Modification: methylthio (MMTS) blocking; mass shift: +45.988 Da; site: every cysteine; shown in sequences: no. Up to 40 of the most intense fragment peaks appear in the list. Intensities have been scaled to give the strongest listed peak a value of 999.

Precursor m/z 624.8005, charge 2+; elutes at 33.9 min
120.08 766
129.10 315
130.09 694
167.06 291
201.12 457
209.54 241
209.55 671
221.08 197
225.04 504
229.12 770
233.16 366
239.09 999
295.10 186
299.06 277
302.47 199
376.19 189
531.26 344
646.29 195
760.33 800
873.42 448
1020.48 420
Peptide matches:
1. VEFINDQNNR: very high
Modified residues: none | Formula: C52H81N17O19 | Calculated mass: 1247.5895 Da | Explained intensity: 47% | Bonds covered: 5 of 9 | Protein match: Small ribosomal subunit protein eS28 (rps-28, Q95Y04) | Neutral mass: 1247.586 Da
What each peak is: F immonium at 120.08 | a2 at 201.12 | b2 at 229.12 | b3 at 376.19 | y4 at 531.26 | y5 at 646.29 | y6 at 760.33 | y7 at 873.42 | y8 at 1020.48

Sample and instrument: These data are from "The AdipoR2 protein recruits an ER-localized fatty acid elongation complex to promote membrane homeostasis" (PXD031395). Species listed for the study: Caenorhabditis elegans and Homo sapiens. Conditions of this sample: material: whole worms; genotype: HA::PAQR-2 (endogenous tag); extract: anti-HA immunoprecipitate; method: Q Exactive HF, HCD. enzyme=trypsin. The method of fragmentation was HCD.